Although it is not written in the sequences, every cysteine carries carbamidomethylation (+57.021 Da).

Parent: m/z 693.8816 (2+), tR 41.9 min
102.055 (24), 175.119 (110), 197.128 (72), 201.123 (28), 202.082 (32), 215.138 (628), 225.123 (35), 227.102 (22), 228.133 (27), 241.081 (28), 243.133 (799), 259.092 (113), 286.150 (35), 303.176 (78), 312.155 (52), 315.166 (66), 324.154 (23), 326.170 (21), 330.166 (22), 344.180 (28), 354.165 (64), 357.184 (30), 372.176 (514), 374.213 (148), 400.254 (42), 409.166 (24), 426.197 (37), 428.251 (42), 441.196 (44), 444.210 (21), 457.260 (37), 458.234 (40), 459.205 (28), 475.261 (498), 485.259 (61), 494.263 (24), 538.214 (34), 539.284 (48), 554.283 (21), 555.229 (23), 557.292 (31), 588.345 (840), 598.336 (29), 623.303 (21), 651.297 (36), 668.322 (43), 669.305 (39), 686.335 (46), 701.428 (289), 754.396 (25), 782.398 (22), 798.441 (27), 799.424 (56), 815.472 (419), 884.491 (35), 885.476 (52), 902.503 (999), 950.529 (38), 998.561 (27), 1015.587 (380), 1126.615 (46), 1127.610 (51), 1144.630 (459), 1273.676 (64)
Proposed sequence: LEELSNIITAQR, 99%
PTMs: none | Monoisotopic mass: 1385.7514 Da | Precursor mass error: -2.0 ppm | Explained intensity: 92% | Neutral mass: 1385.749 Da
Peak identities: imm. E at 102.055 | y1 at 175.119 | int LS at 201.123 | int SN at 202.082 | a2 at 215.138 | b2-H2O at 225.123 | int NI at 228.133 | int EE-H2O at 241.081 | b2 at 243.133 | int EE at 259.092 | y2-NH3 at 286.150 | y2 at 303.176 | int ELS-H2O at 312.155 | int LSN at 315.166 | int ELS at 330.166 | a3 at 344.180 | b3-H2O at 354.165 | y3-NH3 at 357.184 | b3 at 372.176 | y3 at 374.213 | int LSNI at 428.251 | int ELSN at 444.210 | y4-NH3 at 458.234 | int EELS at 459.205 | y4 at 475.261 | b4 at 485.259 | b5-H2O at 554.283 | y5 at 588.345 | b6-H2O at 668.322 | b6-NH3 at 669.305 | b6 at 686.335 | y6 at 701.428 | b7-NH3 at 782.398 | y7-NH3 at 798.441 | b7 at 799.424 | y7 at 815.472 | y8-H2O at 884.491 | y8-NH3 at 885.476 | y8 at 902.503 | y9-NH3 at 998.561 | y9 at 1015.587 | y10-H2O at 1126.615 | y10-NH3 at 1127.610 | y10 at 1144.630 | y11 at 1273.676

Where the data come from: Recorded for this sample: run type: standard. Fragment ions were generated by HCD. The peptides are synthetic standards.